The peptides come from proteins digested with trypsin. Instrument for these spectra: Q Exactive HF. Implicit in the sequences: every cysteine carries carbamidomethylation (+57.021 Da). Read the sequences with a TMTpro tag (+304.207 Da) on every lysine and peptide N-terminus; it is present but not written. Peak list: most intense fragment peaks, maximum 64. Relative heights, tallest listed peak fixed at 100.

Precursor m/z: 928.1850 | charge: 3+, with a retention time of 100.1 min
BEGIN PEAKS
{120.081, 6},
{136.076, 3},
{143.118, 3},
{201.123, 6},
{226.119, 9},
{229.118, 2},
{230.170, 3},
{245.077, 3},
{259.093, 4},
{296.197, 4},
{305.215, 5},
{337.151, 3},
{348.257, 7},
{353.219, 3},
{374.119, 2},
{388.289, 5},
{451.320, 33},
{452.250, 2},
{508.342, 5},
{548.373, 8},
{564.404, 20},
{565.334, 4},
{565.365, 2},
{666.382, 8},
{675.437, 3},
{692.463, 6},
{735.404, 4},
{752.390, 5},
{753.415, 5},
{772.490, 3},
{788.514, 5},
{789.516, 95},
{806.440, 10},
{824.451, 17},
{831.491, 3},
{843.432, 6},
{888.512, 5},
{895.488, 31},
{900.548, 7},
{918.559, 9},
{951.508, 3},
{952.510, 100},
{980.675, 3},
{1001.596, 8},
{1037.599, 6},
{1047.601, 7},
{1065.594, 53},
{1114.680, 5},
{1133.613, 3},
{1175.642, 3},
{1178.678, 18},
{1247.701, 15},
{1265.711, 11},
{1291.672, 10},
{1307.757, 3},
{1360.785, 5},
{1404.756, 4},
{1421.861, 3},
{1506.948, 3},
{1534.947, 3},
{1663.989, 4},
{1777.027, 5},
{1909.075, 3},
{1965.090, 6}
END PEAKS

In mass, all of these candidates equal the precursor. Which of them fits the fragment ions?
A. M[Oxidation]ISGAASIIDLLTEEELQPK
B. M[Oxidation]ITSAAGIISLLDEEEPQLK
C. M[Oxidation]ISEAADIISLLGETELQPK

M[Oxidation]ITSAAGIISLLDEEEPQLK (B).

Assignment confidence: confident
Peaks accounted for: 201.123 [int IS], 226.119 [int PQ], 229.118 [int LD], 245.077 [int DE], 259.093 [int EE], 305.215 [intact tag], 374.119 [int DEE], 451.320 [y1], 452.250 [b1], 564.404 [y2], 565.334 [b2], 666.382 [b3], 675.437 [y3-NH3], 692.463 [y3], 735.404 [b4-H2O], 753.415 [b4], 772.490 [y4-NH3], 789.516 [y4], 806.440 [b5-H2O], 824.451 [b5], 831.491 [b6-CH4SO], 888.512 [b7-CH4SO], 895.488 [b6], 900.548 [y5-H2O], 918.559 [y5], 952.510 [b7], 1001.596 [b8-CH4SO], 1037.599 [a8], 1047.601 [y6], 1065.594 [b8], 1114.680 [b9-CH4SO], 1178.678 [b9], 1247.701 [b10-H2O], 1265.711 [b10], 1291.672 [y8], 1360.785 [b11-H2O], 1404.756 [y9]